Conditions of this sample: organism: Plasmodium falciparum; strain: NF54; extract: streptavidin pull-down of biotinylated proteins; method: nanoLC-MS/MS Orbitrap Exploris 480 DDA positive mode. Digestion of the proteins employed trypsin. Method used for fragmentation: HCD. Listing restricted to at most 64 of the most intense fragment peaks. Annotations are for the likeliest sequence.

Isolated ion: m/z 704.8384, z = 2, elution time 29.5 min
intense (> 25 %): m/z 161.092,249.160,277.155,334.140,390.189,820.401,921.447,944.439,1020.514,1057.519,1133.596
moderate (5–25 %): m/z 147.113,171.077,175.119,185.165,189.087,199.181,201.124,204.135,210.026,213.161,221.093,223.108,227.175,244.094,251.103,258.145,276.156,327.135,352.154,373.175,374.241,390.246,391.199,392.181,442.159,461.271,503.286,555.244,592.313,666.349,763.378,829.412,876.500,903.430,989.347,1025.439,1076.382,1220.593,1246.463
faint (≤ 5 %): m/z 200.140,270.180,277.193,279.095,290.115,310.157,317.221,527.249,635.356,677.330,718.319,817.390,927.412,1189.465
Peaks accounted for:
147.113: y1
276.156: y2
503.286: y4
666.349: y5
829.412: y6
944.439: y7
1057.519: y8
1220.593: y9
189.087: b2
352.154: b3
258.145: y2-H2O
373.175: y3-NH3
927.412: y7-NH3
171.077: b2-H2O
334.140: b3-H2O
161.092: a2
391.199: internal YIN
392.181: internal YLD
442.159: internal DYY
555.244: internal YLDY
First choice: TSYLDYYINEK (0.99)
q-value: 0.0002
Order not fixed by the main ion series: T1-S2, I8-N9